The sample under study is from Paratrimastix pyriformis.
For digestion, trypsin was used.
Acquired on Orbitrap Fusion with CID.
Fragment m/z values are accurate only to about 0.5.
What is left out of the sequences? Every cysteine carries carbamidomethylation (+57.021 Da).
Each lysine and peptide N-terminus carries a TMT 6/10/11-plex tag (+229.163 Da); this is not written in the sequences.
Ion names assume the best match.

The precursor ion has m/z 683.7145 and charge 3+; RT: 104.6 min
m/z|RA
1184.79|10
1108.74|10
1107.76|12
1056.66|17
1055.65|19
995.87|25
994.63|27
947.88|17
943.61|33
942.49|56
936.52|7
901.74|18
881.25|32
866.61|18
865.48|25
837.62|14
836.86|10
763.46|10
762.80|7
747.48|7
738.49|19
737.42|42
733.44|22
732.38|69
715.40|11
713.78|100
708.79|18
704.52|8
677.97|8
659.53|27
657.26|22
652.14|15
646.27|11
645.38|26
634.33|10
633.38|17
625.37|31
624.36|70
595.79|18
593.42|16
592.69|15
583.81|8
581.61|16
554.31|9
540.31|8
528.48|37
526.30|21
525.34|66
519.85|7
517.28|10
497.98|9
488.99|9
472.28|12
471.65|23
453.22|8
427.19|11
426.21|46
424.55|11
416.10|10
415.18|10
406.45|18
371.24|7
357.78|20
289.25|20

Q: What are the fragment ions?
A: 289.25 y3, 416.10 b2, 426.21 y4, 427.19 y4+i, 497.98 y9^2, 517.28 b3, 525.34 y5, 526.30 y5+i, 528.48 b8^2, 554.31 y10^2, 583.81 b9-H2O^2, 624.36 y6, 625.37 y6+i, 645.38 b4, 646.27 b4+i, 659.53 y12^2, 677.97 parent-H2O^3, 713.78 b11^2, 715.40 b5-NH3, 732.38 b5, 733.44 b5+i, 737.42 y7, 738.49 y7+i, 762.80 b12^2, 865.48 y8, 866.61 y8+i, 881.25 b14^2, 942.49 b7, 943.61 b7+i, 994.63 y9, 1055.65 b8, 1107.76 y10, 1108.74 y10+i

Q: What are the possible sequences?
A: {"DATQSPILEQLVVHGGR": "99%"}

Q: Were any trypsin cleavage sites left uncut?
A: Missed sites: 0.

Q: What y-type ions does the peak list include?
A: y3, y4, y5, y6, y7, y8, y9, y10 and y12.

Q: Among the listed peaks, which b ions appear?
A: b2, b3, b4, b5, b7, b8, b11, b12 and b14.

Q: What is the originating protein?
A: Highly reducing polyketide synthase sdnO (PAPYR_8743, A0ABQ8UFG9), residues 3383 to 3399.